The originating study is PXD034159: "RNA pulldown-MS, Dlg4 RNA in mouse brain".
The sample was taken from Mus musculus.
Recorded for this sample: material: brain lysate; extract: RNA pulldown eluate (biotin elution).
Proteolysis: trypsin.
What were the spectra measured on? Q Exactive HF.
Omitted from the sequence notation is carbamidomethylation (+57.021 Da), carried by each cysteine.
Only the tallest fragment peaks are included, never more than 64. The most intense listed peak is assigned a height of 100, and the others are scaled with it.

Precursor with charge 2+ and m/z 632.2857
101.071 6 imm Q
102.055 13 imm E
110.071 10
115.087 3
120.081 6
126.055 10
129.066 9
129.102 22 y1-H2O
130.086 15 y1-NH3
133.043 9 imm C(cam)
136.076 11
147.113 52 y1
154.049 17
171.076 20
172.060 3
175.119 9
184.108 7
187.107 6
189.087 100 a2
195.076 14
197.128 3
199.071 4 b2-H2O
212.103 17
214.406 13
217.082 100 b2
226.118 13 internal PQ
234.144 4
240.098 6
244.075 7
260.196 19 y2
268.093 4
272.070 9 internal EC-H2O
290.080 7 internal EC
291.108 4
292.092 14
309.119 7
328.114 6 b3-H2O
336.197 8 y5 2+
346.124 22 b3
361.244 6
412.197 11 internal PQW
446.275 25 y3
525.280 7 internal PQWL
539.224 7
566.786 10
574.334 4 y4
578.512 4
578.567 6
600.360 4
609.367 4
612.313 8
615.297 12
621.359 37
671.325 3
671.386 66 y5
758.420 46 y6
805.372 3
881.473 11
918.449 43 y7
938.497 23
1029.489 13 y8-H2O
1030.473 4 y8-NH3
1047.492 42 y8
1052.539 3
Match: SEECSPQWLK
Confidence in the match: near certain
Molecular formula: C54H82N14O19S | Calculated monoisotopic mass: 1262.5601 Da | Mass error: -2.6 ppm | Explained intensity: 66% | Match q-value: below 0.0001 | Residues whose order the peaks leave open: S1-E2
Likely interfering peptide: NPNGPYPYTLK (2+, m/z 632.32): 212.103 = b2, 361.244 = y3, 621.359 = y5, 881.473 = y7, 938.497 = y8, 1052.539 = y9